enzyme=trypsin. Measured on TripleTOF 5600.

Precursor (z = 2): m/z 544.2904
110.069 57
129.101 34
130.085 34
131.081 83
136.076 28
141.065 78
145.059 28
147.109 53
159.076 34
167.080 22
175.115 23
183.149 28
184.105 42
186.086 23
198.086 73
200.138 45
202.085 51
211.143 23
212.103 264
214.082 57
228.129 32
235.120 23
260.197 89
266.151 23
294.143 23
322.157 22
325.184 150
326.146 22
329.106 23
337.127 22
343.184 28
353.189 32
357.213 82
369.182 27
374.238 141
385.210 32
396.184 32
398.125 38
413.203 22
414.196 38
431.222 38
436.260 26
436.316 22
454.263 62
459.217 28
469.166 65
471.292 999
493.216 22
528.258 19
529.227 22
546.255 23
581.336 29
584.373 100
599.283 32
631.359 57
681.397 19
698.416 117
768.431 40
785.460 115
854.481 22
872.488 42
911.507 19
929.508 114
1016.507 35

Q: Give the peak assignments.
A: 260.197 is y2 | 374.238 is y3 | 471.292 is y4 | 584.373 is y5 | 698.416 is y6 | 785.460 is y7 | 872.488 is y8 | 929.508 is y9 | 159.076 is b2 | 129.101 is y1-H2O | 130.085 is y1-NH3 | 357.213 is y3-NH3 | 454.263 is y4-NH3 | 681.397 is y6-NH3 | 768.431 is y7-NH3 | 854.481 is y8-H2O | 911.507 is y9-H2O | 141.065 is b2-H2O | 198.086 is b3-H2O | 599.283 is b7-H2O | 131.081 is a2 | 183.149 is int IP-CO | 211.143 is int IP | 212.103 is int PN | 325.184 is int NIP

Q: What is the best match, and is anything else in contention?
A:
#1 ASGSSNIPNLK (99%)

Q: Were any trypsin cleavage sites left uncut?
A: No missed sites.

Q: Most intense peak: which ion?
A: m/z: 471.292 | Ion: y4 | Description: the last 4 residues (PNLK), charge 1+

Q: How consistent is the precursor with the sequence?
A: Calc. m/z 544.2907, error -0.6 ppm.